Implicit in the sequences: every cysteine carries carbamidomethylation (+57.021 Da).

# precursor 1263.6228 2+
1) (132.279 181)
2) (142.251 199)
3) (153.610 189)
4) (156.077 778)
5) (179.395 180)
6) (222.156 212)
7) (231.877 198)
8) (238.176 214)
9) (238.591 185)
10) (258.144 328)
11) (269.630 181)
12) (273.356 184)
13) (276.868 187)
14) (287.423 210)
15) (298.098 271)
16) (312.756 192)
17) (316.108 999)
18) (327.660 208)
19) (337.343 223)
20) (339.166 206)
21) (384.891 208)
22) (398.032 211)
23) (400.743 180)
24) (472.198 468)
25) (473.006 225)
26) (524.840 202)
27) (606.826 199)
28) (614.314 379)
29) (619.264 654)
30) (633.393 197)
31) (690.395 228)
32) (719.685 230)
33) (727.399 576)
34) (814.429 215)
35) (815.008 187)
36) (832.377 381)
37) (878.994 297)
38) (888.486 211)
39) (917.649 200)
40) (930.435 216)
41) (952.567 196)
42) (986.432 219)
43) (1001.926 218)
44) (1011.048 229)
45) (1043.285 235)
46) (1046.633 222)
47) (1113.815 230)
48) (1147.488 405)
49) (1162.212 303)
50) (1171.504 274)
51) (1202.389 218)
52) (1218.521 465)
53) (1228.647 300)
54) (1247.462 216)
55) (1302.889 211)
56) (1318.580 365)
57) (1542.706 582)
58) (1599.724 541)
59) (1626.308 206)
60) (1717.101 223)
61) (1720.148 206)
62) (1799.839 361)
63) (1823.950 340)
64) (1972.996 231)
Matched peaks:
ion	m/z
y1	156.077
y2	316.108
y4	472.198
y5	619.264
y7	832.377
y10	1147.488
y11	1218.521
y14	1542.706
y15	1599.724
y17	1799.839
b2	258.144
b5	614.314
b6	727.399
b7	814.429
y2-H2O	298.098
Candidate sequences:
- KEEQVISLGPQVAEGENVFGVCH (confident, 99%)
Modifications: only the fixed ones
Theoretical neutral mass: 2525.2220 Da
Explained intensity: 41%
Bonds covered: 13 of 22
Taxon: Homo sapiens

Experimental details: The material is from Homo sapiens. Sample conditions: clinical group: histologically normal; time: adult; material: esophagus; extract: basic reversed-phase peptide fractionation; method: basic reversed-phase fractionation, LTQ Orbitrap Elite; fraction: 08. Fragmentation was done with HCD.